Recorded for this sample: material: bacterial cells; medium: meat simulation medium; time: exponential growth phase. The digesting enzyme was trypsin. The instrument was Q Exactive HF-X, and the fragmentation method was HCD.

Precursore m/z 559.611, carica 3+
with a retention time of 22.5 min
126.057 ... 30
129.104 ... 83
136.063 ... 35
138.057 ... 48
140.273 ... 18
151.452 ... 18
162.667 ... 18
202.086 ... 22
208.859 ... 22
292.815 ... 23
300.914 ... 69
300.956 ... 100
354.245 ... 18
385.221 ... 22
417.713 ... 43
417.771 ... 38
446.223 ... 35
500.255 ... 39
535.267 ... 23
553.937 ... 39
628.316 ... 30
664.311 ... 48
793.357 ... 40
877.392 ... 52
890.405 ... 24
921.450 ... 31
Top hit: RIDDQQKEEAW[Oxidation]SR - 0.70; something else - 0.30
Neutral mass: 1675.811 Da
Ion assignments:
126.057 ... 30 = unknown
129.104 ... 83 = unknown
136.063 ... 35 = unknown
138.057 ... 48 = unknown
140.273 ... 18 = unknown
151.452 ... 18 = unknown
162.667 ... 18 = unknown
202.086 ... 22 = unknown
208.859 ... 22 = unknown
292.815 ... 23 = unknown
300.914 ... 69 = unknown
300.956 ... 100 = unknown
354.245 ... 18 = unknown
385.221 ... 22 = b3
417.713 ... 43 = unknown
417.771 ... 38 = unknown
446.223 ... 35 = y3-H2O
500.255 ... 39 = b4
535.267 ... 23 = y4
553.937 ... 39 = precursor-NH3+++
628.316 ... 30 = b5
664.311 ... 48 = y5
793.357 ... 40 = y6
877.392 ... 52 = unknown
890.405 ... 24 = unknown
921.450 ... 31 = y7